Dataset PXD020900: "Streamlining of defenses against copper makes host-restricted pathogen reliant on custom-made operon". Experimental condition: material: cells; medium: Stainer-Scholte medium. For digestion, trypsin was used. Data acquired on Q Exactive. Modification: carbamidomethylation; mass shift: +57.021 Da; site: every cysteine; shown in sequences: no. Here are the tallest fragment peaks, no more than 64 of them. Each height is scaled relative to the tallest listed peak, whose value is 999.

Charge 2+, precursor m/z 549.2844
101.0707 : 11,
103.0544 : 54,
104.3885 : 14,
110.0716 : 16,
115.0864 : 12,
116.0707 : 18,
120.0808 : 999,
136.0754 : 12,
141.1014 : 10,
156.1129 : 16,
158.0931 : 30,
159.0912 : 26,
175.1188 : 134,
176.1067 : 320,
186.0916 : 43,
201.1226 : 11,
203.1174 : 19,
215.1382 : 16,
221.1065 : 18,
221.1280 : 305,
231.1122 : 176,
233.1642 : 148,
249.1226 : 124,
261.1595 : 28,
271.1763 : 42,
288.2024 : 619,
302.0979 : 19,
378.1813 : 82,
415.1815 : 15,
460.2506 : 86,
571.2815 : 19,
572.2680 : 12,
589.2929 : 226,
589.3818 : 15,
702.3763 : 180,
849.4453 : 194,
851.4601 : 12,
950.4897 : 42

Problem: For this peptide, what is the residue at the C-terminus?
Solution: It is arginine (R).

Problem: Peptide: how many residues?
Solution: The peptide is 9 residues long.

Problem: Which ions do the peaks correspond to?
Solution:
175.1188	y1 +R
288.2024	y2 +I
460.2506	y4 +GD
589.2929	y5 +E
702.3763	y6 +I
849.4453	y7 +F
950.4897	y8 +T
249.1226	b2 +FT
158.0931	y1-NH3
271.1763	y2-NH3
571.2815	y5-H2O
572.2680	y5-NH3
231.1122	b2-H2O
378.1813	b3-H2O
221.1280	a2
233.1642	int. FI-CO
261.1595	int. FI
302.0979	int. EGD
415.1815	int. IEGD
120.0808	imm F

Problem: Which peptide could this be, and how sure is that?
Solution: FTFIEGDIR - 99%